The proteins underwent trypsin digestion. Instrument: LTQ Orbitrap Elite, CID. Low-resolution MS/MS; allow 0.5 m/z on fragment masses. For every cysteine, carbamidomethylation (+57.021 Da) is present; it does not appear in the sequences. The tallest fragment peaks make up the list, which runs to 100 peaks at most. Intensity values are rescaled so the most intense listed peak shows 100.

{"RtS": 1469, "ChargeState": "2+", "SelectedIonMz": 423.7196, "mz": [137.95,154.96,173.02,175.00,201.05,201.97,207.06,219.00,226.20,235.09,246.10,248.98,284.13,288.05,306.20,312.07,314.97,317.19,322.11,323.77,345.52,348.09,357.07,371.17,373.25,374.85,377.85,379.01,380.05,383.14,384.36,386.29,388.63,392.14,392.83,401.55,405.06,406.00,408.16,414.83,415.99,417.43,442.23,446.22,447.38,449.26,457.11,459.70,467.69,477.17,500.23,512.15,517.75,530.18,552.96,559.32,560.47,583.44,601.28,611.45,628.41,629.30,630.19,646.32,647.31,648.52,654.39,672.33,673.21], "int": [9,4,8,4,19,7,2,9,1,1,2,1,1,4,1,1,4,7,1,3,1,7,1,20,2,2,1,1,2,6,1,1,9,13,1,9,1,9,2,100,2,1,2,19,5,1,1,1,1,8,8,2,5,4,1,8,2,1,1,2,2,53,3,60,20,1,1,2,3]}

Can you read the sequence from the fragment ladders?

The precursor appears at m/z 423.7196 with charge 2+; its neutral mass is 845.425 Da.

From a start of water plus a proton (19.018), the y ions read from the C-terminal end:
y1 175.00: +155.98 = R
y2 246.10: +71.10 = A
y3 317.19: +71.09 = A
y4 446.22: +129.03 = E
y5 559.32: +113.10 = L/I
y6 646.32: +87.00 = S
Taking the last y ion from MH+ leaves 200.11 = possibly A + E, or L/I + S, or T + V

Beginning at a proton (1.007), read the b ions from the N-terminus:
b2 201.05: +200.04 = possibly A + E, or L/I + S, or T + V
b3 288.05: +87.00 = S
b5 530.18: +242.13 = possibly E + L/I, or K/Q + N
Final b -> MH+ less water: 298.24 = a gap, not read here

From these steps alone: [gap 200.04]SLEAAR. L = Leu or Ile.

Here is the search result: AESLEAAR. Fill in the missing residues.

The gap of 200.04 is AE, calculated 200.080.
Total: 845.424 Da calculated, 845.425 Da from the precursor.

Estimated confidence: 0.99
Marked peaks:
| m/z | ion |
|---|---|
| 173.02 | a2 |
| 175.00 | y1 |
| 201.05 | b2 |
| 246.10 | y2 |
| 288.05 | b3 |
| 317.19 | y3 |
| 323.77 | y6 2+ |
| 383.14 | b4-H2O |
| 414.83 | prec-H2O 2+ |
| 446.22 | y4 |
| 447.38 | y4 isotope |
| 530.18 | b5 |
| 559.32 | y5 |
| 560.47 | y5 isotope |
| 629.30 | y6-NH3 |
| 630.19 | y6-NH3 isotope |
| 646.32 | y6 |
| 647.31 | y6 isotope |